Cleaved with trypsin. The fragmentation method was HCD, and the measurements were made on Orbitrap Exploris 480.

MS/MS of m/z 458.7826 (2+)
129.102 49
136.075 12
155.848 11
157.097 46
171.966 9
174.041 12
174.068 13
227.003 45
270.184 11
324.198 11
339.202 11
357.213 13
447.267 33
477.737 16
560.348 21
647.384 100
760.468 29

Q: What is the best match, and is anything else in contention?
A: (+43.01)-LLSISGKR
Est. probability: 0.85

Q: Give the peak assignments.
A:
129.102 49 a1
136.075 12 none
155.848 11 none
157.097 46 b1
171.966 9 none
174.041 12 none
174.068 13 none
227.003 45 none
270.184 11 b2
324.198 11 y6++
339.202 11 b3-H2O
357.213 13 b3
447.267 33 y4
477.737 16 none
560.348 21 y5
647.384 100 y6
760.468 29 y7

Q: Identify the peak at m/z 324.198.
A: The peak at m/z 324.198 is assigned to y6++, which represents the last 6 residues (SISGKR), charge 2+.

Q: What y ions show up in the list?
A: y4, y5, y6 and y7.